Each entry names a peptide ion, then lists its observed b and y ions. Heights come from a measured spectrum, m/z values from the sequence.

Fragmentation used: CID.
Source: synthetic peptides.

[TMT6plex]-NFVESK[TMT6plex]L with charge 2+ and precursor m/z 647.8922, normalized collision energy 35
344.213	38	b1
402.755	1	y5^2
476.289	7	y6^2
489.360	20	y2
491.282	46	b2
576.392	67	y3
582.345	100	b6^2
590.350	51	b3
705.434	53	y4
719.393	53	b4
804.503	50	y5
806.425	13	b5
951.571	43	y6

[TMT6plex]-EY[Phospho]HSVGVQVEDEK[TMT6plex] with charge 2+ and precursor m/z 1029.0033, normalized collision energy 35
359.213	14	b1
376.276	31	y1
488.761	4	y6^2
505.318	92	y2
541.250	2	b7^2
602.242	20	b2
605.279	1	b8^2
620.345	32	y3
654.813	1	b9^2
659.856	12	y10^2
719.334	5	b10^2
728.386	6	y11^2
739.301	36	b3
749.388	29	y4
776.848	4	b11^2
826.333	11	b4
841.369	7	b12^2
848.456	34	y5
849.901	18	y12^2
925.402	28	b5
976.515	51	y6
982.423	32	b6
1075.583	18	y7
1081.492	51	b7
1132.605	100	y8
1209.550	27	b8
1231.673	30	y9
1308.619	21	b9
1318.705	40	y10
1437.661	32	b10
1455.764	31	y11
1552.688	91	b11
1681.731	18	b12
1698.794	8	y12

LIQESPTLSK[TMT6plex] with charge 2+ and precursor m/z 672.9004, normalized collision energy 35
227.175	3	b2
355.234	9	b3
376.276	16	y1
387.750	3	y5^2
463.308	39	y2
484.277	14	b4
495.787	1	y7^2
559.816	49	y8^2
571.309	45	b5
576.392	16	y3
616.358	5	y9^2
769.409	4	b7
774.492	100	y5
861.524	31	y6
882.493	20	b8
969.525	9	b9
990.567	17	y7
1118.625	3	y8

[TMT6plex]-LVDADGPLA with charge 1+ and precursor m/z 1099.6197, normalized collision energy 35
343.254	3	b1
442.323	6	b2
557.350	32	b3
628.387	7	b4
743.414	100	b5
800.435	16	b6
897.488	3	b7
1010.572	25	b8

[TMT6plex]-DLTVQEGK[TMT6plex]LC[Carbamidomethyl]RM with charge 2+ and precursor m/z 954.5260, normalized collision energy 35
345.197	17	b1
458.281	8	b2
466.190	2	y3
497.280	5	y6^2
559.329	13	b3
561.802	2	y7^2
579.274	4	y4
625.831	2	y8^2
658.397	11	b4
665.393	4	b8^2
675.365	5	y9^2
721.935	4	b9^2
725.889	3	y10^2
782.431	100	y11^2
786.456	14	b5
801.950	6	b10^2
880.000	27	b11^2
915.498	36	b6
936.532	17	y5
972.520	2	b7
993.554	40	y6
1122.596	11	y7
1250.655	17	y8
1329.778	3	b8
1349.723	10	y9
1442.862	3	b9
1450.771	9	y10
1563.855	13	y11
1602.893	1	b10